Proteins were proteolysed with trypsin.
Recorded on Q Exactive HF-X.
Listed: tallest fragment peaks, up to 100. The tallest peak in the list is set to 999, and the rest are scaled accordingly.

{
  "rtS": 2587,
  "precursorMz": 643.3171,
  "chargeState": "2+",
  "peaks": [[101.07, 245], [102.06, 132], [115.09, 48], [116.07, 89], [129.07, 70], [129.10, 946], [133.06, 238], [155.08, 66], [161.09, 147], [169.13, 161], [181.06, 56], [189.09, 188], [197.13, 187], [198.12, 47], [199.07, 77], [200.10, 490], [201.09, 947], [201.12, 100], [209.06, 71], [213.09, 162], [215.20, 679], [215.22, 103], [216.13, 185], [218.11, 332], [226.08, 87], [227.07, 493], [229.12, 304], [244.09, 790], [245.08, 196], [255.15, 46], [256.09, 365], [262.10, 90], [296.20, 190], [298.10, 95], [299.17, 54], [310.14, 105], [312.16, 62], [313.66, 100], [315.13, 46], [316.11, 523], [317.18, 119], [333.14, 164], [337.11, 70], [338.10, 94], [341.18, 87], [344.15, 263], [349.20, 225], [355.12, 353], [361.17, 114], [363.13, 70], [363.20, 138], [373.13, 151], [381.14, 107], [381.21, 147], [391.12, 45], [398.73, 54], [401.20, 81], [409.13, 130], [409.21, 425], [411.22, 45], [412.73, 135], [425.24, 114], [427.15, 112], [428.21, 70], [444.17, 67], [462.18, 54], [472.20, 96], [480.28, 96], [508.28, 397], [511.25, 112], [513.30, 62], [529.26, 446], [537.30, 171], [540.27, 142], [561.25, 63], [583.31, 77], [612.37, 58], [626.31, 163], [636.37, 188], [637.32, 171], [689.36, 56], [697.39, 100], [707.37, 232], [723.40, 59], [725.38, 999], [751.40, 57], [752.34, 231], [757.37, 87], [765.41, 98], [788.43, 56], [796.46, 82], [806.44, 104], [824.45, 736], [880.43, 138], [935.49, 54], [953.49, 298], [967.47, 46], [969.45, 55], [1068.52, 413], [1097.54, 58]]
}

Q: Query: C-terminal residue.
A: Alanine (A).

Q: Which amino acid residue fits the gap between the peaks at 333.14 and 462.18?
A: Observed 129.04, residue mass 129.04, matched to glutamate (E).

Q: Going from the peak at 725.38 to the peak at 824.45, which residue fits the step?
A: The step is 99.07; valine (V) has residue mass 99.07 and matches it.

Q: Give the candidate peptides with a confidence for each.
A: TSKPDPVVEDQA (0.99)

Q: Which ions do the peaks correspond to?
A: 101.07 is imm(Q), 102.06 is imm(E), 161.09 is a2+, 189.09 is b2+, 200.10 is y2-H2O+, 201.09 is y2-NH3+, 218.11 is y2+, 296.20 is int PVV, 299.17 is b3-H2O+, 310.14 is int PDP, 312.16 is int DPV, 313.66 is b6++, 315.13 is y3-H2O+, 316.11 is y3-NH3+, 317.18 is b3+, 333.14 is y3+, 341.18 is int KPD, 344.15 is int VED, 355.12 is int EDQ-H2O, 363.20 is b7++, 373.13 is int EDQ, 409.21 is int PDPV, 411.22 is int DPVV, 412.73 is b8++, 425.24 is int PVVE, 428.21 is int SKPD, 444.17 is y4-H2O+, 462.18 is y4+, 472.20 is int VEDQ, 508.28 is int PDPVV, 511.25 is b5-H2O+, 529.26 is b5+, 540.27 is y10-H2O++, 561.25 is y5+, 626.31 is b6+, 637.32 is int PDPVVE, 697.39 is a7+, 707.37 is b7-H2O+, 725.38 is b7+, 757.37 is y7+, 796.46 is a8+, 806.44 is b8-H2O+, 824.45 is b8+, 953.49 is b9+, 969.45 is y9+, 1068.52 is b10+, 1097.54 is y10+

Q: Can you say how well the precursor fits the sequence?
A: The calculated m/z comes out at 643.3172, for an error of -0.1 ppm.

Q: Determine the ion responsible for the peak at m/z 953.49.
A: The peak at m/z 953.49 is b9+: the first 9 residues (TSKPDPVVE), charge 1+.